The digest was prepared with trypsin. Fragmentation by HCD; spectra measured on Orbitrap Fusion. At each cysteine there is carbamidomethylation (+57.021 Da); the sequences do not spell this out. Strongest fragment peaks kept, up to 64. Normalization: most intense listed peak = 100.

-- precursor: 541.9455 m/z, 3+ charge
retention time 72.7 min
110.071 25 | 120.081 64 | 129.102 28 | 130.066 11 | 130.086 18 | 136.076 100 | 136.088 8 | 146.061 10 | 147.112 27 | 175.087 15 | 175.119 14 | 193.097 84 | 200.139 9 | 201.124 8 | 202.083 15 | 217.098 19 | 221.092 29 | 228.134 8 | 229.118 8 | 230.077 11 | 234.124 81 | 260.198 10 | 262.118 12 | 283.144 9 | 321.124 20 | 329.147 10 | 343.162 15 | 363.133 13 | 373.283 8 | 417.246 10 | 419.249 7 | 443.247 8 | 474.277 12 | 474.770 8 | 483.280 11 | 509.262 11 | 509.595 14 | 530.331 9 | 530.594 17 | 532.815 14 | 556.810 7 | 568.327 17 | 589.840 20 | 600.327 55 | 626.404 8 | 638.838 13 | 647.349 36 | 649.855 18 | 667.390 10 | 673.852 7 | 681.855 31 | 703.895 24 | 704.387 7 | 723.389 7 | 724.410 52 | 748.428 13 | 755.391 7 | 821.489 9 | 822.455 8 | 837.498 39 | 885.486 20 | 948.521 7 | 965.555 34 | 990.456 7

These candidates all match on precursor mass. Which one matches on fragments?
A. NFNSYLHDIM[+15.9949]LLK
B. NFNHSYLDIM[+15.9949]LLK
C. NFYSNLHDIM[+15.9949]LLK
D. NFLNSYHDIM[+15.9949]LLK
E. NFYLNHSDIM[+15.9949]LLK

The answer is C.

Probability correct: 99%
Assignments: 110.071 is imm H | 120.081 is imm F | 129.102 is y1-H2O | 130.086 is y1-NH3 | 136.076 is imm Y | 147.112 is y1 | 234.124 is a2 | 260.198 is y2 | 262.118 is b2 | 373.283 is y3 | 443.247 is y7++ | 556.810 is y9++ | 568.327 is y10-CH4SO++ | 600.327 is y10++ | 649.855 is y11-CH4SO++ | 681.855 is y11++ | 723.389 is y12-CH4SO++ | 748.428 is y6 | 755.391 is y12++ | 821.489 is y7-CH4SO | 885.486 is y7